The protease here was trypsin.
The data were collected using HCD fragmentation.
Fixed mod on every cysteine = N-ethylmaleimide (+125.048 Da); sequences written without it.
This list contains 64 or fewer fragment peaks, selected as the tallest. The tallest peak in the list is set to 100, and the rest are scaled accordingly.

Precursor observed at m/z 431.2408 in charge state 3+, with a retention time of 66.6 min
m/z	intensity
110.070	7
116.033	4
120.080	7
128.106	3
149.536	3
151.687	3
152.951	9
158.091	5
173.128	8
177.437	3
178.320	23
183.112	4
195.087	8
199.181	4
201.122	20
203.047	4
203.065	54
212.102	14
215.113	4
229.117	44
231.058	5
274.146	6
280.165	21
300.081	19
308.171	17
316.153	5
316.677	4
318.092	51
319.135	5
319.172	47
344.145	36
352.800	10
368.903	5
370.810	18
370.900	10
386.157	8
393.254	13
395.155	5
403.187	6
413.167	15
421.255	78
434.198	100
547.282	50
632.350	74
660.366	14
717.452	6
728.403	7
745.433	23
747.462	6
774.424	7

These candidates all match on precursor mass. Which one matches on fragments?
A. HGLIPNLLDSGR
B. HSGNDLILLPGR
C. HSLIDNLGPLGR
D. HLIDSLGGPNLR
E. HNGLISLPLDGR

Final answer: A, HGLIPNLLDSGR. A count of matched b and y ions gives 11 for A, 0 for B, 0 for C, 0 for D and 0 for E.

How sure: 99%
Interpreted peaks: y4 434.198, b4 421.255, b6 632.350, int. DS 203.065, y5 547.282, y3 319.172, int. LD 229.117, b7 745.433, int. LD-CO 201.122, b3 308.171, y6 660.366, int. PN 212.102, b2 195.087, imm H 110.070, b7-NH3 728.403, y5^2+ 274.146, y1-NH3 158.091, b6^2+ 316.677, y2-NH3 215.113